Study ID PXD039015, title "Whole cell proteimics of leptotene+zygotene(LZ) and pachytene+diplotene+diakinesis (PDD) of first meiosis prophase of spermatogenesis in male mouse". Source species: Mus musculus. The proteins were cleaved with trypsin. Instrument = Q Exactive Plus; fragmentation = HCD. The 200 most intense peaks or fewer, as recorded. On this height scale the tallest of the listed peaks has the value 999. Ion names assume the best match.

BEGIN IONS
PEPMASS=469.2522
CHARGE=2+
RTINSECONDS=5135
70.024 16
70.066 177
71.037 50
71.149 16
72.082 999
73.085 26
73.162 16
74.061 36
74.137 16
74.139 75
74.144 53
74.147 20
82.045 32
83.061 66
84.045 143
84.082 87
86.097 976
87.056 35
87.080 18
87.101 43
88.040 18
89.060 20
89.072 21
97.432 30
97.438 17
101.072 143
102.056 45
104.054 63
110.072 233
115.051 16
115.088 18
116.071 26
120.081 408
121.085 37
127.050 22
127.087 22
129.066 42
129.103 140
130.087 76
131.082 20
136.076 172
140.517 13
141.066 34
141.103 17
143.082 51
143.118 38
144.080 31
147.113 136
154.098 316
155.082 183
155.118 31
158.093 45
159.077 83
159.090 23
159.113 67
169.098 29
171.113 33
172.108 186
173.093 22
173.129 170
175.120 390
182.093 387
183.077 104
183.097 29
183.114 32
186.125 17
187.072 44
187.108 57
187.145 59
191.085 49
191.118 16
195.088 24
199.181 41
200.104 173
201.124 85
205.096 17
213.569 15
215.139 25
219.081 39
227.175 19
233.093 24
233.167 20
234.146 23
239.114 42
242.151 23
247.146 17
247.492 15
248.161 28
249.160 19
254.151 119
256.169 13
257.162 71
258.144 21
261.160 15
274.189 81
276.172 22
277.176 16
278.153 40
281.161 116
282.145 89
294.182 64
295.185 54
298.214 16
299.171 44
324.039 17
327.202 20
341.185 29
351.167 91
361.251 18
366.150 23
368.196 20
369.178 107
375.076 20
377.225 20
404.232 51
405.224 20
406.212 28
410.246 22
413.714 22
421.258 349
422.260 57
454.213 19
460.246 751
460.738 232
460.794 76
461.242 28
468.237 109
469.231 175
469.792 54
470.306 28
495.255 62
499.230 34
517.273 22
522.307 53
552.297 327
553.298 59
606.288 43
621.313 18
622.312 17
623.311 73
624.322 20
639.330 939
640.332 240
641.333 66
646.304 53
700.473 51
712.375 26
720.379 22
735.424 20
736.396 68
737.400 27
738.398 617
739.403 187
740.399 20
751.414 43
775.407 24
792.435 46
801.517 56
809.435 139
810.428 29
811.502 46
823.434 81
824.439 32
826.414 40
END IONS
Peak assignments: 175.120 y1 +R, 274.189 y2 +V, 421.258 y3 +F, 552.297 y4 +M, 639.330 y5 +S, 738.398 y6 +V, 809.435 y7 +A, 405.224 y7 2+, 200.104 b2 +QA, 299.171 b3 +V, 158.093 y1-NH3, 257.162 y2-NH3, 404.232 y3-NH3, 621.313 y5-H2O, 182.093 b2-H2O, 183.077 b2-NH3, 281.161 b3-H2O, 282.145 b3-NH3, 368.196 b4-H2O, 369.178 b4-NH3, 499.230 b5-H2O, 646.304 b6-H2O, 101.072 a1, 172.108 a2, 460.246 precursor-H2O 2+, 460.738 precursor-NH3 2+, 143.118 int(AV-CO), 159.113 int(VS-CO), 169.098 int(VS-H2O), 171.113 int(AV), 187.108 int(VS), 191.085 int(SM-CO), 219.081 int(SM), 247.146 int(FV), 258.144 int(AVS), 366.150 int(SMF), 72.082 immonium V, 84.045 immonium Q-NH3, 104.054 immonium M, 120.081 immonium F, 73.085 immonium V isotope, 121.085 immonium F isotope, 183.097 b2-H2O isotope, 422.260 y3 isotope, 461.242 precursor-NH3 2+ isotope, 553.298 y4 isotope, 640.332 y5 isotope, 641.333 y5 2nd isotope, 739.403 y6 isotope, 740.399 y6 2nd isotope
Matches:
#1 QAVSMFVR: 0.99
Monoisotopic mass: 936.4851 Da
Precursor error: +5.0 ppm
Intensity explained: 56%
Bond coverage: 7 of 7
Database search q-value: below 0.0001
From protein: Alpha-aminoadipic semialdehyde dehydrogenase (Aldh7a1, Q9DBF1)
Protein positions: 376-383
Measured neutral mass: 936.490 Da
Order taken from the database: none